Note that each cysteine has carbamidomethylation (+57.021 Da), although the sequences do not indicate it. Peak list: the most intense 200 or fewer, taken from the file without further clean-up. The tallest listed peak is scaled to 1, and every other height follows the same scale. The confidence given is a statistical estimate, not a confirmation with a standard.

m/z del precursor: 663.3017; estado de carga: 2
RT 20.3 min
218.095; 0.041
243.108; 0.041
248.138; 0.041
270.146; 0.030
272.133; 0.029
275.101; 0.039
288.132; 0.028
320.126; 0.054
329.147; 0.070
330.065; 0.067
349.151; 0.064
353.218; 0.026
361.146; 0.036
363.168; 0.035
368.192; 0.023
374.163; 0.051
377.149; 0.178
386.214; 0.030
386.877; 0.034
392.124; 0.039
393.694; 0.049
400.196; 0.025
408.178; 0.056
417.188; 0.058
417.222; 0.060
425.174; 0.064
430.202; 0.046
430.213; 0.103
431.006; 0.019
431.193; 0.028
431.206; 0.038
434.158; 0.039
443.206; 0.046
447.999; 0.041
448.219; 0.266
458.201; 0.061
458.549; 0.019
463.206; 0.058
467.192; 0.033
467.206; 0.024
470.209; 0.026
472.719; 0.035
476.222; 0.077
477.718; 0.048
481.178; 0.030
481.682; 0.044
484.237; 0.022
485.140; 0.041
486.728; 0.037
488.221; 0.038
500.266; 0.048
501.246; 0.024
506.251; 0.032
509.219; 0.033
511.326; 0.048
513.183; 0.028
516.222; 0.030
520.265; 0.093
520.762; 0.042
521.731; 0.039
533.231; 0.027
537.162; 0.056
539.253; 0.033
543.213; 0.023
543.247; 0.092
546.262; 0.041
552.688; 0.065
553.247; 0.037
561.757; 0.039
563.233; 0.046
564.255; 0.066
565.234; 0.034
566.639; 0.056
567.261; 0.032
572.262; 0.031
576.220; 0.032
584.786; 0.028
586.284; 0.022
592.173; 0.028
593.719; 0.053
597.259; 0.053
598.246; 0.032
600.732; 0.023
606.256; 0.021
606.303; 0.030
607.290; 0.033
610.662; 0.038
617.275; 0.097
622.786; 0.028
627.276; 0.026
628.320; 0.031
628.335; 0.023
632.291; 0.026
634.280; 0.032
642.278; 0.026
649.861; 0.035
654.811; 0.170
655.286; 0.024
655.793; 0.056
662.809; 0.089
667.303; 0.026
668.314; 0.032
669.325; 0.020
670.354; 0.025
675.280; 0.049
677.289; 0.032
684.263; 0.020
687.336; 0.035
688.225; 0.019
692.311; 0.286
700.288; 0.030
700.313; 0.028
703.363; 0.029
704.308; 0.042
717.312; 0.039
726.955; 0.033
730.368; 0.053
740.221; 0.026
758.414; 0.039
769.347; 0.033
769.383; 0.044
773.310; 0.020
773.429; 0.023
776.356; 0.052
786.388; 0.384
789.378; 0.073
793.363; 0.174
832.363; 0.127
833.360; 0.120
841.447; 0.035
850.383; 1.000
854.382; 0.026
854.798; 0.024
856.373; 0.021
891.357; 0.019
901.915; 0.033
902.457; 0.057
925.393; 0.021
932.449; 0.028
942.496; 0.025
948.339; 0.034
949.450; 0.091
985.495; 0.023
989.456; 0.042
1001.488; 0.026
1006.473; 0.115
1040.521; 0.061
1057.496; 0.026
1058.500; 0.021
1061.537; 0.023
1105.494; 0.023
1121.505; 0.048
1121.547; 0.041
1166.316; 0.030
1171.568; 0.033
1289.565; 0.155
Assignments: 417.22 y3, 564.26 y4, 692.31 y5, 793.36 y6, 850.38 y7, 949.45 y8, 1006.47 y9, 1121.51 y10, 320.13 b3, 377.15 b4, 476.22 b5, 533.23 b6, 634.28 b7, 272.13 y2-NH3, 400.20 y3-NH3, 628.32 y5-CH4SO, 675.28 y5-NH3, 786.39 y7-CH4SO, 832.36 y7-H2O, 417.19 y7-NH3++, 989.46 y9-NH3, 1057.50 y10-CH4SO, 458.20 b5-H2O, 891.36 b9-H2O, 349.15 a4, 448.22 a5, 329.15 internal DGVG, 833.36 y7-H2O 13C, 1058.50 y10-CH4SO 13C
Match: GFDGVGTQM(+15.99)QNR [confident, 99%]
PTMs: oxidation on M9 | Formula: C53H84N18O20S | Calculated monoisotopic mass: 1324.5830 Da | Explained intensity: 42% | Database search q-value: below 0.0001 | From protein: N-acetyl-glucosamine/N-acetyl-chitin oligosaccharide outer membrane transporter nagA (nagA, A0A0H3C6W8) | Observed mass: 1324.589 Da | Residues the ladder does not order: G1-F2, Q10-R12

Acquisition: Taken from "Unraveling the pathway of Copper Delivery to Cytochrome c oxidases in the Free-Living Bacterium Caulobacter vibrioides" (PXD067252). Taxonomy: Caulobacter vibrioides NA1000. Recorded for this sample: strain: NA1000; material: whole cells. Enzymatic digestion was performed using trypsin. Acquisition instrument: timsTOF Pro.